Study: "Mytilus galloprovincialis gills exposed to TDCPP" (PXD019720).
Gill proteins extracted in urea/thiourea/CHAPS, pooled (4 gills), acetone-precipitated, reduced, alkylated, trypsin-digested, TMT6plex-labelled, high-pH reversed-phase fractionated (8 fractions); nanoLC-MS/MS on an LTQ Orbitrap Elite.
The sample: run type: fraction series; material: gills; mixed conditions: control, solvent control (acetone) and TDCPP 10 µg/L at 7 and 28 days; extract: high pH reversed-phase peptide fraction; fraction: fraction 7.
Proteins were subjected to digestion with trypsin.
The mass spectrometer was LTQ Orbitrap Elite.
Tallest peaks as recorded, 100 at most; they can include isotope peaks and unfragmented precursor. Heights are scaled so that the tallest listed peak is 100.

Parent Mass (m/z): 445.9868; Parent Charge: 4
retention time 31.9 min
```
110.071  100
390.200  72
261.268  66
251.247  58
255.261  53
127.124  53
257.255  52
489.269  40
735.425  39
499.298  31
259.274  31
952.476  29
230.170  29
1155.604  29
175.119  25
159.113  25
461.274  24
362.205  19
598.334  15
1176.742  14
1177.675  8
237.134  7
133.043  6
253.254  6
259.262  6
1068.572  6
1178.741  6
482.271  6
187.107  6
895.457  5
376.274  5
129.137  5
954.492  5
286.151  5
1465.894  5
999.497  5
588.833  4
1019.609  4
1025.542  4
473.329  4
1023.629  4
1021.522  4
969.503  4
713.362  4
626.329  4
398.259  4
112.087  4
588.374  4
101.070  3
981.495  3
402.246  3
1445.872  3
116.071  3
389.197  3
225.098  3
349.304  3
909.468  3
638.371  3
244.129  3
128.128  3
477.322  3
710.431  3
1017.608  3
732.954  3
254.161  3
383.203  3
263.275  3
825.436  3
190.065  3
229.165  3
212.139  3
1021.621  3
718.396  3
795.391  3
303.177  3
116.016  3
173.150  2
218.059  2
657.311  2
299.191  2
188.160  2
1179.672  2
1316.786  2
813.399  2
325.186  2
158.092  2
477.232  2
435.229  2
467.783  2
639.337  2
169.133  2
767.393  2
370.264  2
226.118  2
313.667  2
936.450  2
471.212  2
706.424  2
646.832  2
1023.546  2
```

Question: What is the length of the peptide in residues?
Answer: Number of residues: 13.

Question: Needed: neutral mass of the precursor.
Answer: Taking the proton mass 1.00728 off the m/z and then multiplying by 4 gives 1779.918 Da.

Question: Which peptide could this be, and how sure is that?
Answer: [TMT6plex]-C[Carbamidomethyl]VHSVGC[Carbamidomethyl]PRPVQR
Confidence: 0.99

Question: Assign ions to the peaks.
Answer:
  101.070 imm. Q
  110.071 imm. H
  112.087 imm. R-NH3
  127.124 reporter
  128.128 reporter
  129.137 reporter
  133.043 imm. C(cam)
  158.092 y1-NH3
  159.113 internal SV-CO
  175.119 y1
  187.107 internal SV
  190.065 internal GC[Carbamidomethyl]-CO
  218.059 internal GC[Carbamidomethyl]
  225.098 internal HS
  226.118 internal SVG-H2O
  230.170 cleaved tag
  237.134 internal VH
  244.129 internal SVG
  254.161 internal PR
  286.151 y2-NH3
  303.177 y2
  313.667 b3 2+
  325.186 internal PVQ
  362.205 a1
  390.200 b1
  402.246 y3
  435.229 b6 2+
  461.274 a2
  471.212 internal GC[Carbamidomethyl]PR
  482.271 y4-NH3
  489.269 b2
  499.298 y4
  598.334 a3
  626.329 b3
  638.371 y5-NH3
  646.832 y11 2+
  713.362 b4
  735.425 y6-NH3
  795.391 b12-NH3 2+
  895.457 y7-NH3
  952.476 y8-NH3
  969.503 y8
  1068.572 y9
  1155.604 y10

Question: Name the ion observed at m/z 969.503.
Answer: m/z 969.503 is labelled y8, which refers to the last 8 residues (GCPRPVQR), charge 1+.